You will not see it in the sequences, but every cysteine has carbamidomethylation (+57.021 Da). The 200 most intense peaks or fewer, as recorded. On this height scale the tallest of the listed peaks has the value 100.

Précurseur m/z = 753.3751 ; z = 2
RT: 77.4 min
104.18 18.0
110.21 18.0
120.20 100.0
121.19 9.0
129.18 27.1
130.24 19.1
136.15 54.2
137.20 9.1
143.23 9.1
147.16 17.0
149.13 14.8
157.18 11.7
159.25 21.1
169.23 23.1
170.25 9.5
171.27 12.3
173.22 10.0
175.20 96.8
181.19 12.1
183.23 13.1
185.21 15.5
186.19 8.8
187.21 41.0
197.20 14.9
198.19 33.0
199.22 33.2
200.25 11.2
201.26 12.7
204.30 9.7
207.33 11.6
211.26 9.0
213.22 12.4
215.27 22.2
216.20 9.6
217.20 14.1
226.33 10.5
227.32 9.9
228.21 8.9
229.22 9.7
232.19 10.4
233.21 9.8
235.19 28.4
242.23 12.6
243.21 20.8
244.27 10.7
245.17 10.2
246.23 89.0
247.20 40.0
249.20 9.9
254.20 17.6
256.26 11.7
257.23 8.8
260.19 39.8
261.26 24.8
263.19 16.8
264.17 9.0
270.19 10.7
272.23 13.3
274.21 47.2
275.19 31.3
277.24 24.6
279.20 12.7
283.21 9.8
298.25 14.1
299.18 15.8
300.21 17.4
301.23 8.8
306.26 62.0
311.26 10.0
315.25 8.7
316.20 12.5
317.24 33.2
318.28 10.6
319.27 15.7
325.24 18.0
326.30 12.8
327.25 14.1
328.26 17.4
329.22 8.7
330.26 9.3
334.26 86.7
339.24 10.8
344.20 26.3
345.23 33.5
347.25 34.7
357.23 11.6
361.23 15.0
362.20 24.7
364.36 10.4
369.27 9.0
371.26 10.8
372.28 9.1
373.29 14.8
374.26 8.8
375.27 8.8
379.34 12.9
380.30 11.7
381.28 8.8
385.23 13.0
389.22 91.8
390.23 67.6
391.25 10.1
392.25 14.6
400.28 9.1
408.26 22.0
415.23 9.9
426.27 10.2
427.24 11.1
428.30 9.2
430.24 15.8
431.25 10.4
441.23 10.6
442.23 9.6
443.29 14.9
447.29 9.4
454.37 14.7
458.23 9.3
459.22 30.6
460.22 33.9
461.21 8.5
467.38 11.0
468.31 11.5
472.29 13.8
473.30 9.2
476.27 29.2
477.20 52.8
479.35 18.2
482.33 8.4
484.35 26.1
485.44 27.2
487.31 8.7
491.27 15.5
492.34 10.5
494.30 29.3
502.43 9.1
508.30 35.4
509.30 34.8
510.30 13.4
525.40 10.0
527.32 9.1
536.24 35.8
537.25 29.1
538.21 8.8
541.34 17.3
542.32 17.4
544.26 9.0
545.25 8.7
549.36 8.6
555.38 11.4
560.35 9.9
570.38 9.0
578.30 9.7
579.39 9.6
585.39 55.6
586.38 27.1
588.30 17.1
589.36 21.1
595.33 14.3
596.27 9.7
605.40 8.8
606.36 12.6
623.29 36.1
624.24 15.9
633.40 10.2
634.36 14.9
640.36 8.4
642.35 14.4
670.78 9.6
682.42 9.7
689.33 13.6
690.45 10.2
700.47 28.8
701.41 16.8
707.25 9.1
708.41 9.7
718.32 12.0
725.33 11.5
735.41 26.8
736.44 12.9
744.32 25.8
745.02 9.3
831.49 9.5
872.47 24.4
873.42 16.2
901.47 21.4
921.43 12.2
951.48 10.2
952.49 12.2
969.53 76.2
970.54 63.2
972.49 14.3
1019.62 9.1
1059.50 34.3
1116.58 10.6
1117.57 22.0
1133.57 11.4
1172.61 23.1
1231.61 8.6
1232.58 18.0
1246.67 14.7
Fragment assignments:
136.15 → imm. Y
147.16 → y1
306.26 → a2
316.20 → b2-H2O
334.26 → b2
408.26 → y3
447.29 → b3
479.35 → y4
605.40 → b5
642.35 → y5
744.32 → parent-H2O^2
901.47 → y8
972.49 → y9
1059.50 → y10
1172.61 → y11
Leading candidate: FWLSAGTTYAFNK
Estimated probability: 99%
Mods: none
Formula: C73H100N16O19
Calculated monoisotopic mass: 1504.7351 Da
Precursor error: +0.4 ppm
Matched intensity: 11%
Backbone bonds with an ion: 8 of 12
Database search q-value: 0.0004
Order not shown by the fragments: F1-W2, G6-T8, F11-N12

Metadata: Taxon: Salmonella phage SPN3US. Sample conditions: material: cells; medium: M9CA medium with glucose. Digestion protease: trypsin. Recorded on Orbitrap Fusion Lumos. Low-resolution MS/MS; allow 0.5 m/z on fragment masses.